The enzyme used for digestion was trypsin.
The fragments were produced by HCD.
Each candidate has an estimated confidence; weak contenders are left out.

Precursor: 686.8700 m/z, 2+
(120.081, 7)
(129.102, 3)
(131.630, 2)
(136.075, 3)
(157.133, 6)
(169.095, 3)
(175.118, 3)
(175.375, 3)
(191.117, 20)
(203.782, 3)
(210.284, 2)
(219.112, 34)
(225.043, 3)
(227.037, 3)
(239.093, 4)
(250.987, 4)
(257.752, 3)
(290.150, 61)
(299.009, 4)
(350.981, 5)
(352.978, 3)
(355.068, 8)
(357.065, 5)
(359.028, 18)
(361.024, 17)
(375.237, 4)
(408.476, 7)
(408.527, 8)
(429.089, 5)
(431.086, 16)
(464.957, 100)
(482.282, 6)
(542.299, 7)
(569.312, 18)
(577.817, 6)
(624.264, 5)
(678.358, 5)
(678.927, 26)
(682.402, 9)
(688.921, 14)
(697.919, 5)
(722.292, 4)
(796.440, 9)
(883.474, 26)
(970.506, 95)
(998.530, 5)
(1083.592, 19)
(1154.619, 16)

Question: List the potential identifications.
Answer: AFAISSNLSGHLR (99%)

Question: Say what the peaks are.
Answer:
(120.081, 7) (imm(F))
(129.102, 3) (unknown)
(131.630, 2) (unknown)
(136.075, 3) (unknown)
(157.133, 6) (unknown)
(169.095, 3) (unknown)
(175.118, 3) (y1)
(175.375, 3) (unknown)
(191.117, 20) (a2)
(203.782, 3) (unknown)
(210.284, 2) (unknown)
(219.112, 34) (b2)
(225.043, 3) (unknown)
(227.037, 3) (unknown)
(239.093, 4) (unknown)
(250.987, 4) (unknown)
(257.752, 3) (unknown)
(290.150, 61) (b3)
(299.009, 4) (unknown)
(350.981, 5) (unknown)
(352.978, 3) (unknown)
(355.068, 8) (unknown)
(357.065, 5) (unknown)
(359.028, 18) (unknown)
(361.024, 17) (unknown)
(375.237, 4) (unknown)
(408.476, 7) (unknown)
(408.527, 8) (unknown)
(429.089, 5) (unknown)
(431.086, 16) (unknown)
(464.957, 100) (unknown)
(482.282, 6) (y4)
(542.299, 7) (y10++)
(569.312, 18) (y5)
(577.817, 6) (y11++)
(624.264, 5) (unknown)
(678.358, 5) (p-NH3++)
(678.927, 26) (unknown)
(682.402, 9) (y6)
(688.921, 14) (unknown)
(697.919, 5) (unknown)
(722.292, 4) (unknown)
(796.440, 9) (y7)
(883.474, 26) (y8)
(970.506, 95) (y9)
(998.530, 5) (unknown)
(1083.592, 19) (y10)
(1154.619, 16) (y11)

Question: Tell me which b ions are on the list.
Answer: b2 and b3.

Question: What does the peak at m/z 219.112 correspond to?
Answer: The peak at m/z 219.112 comes from b2, that is, the first 2 residues (AF), charge 1+.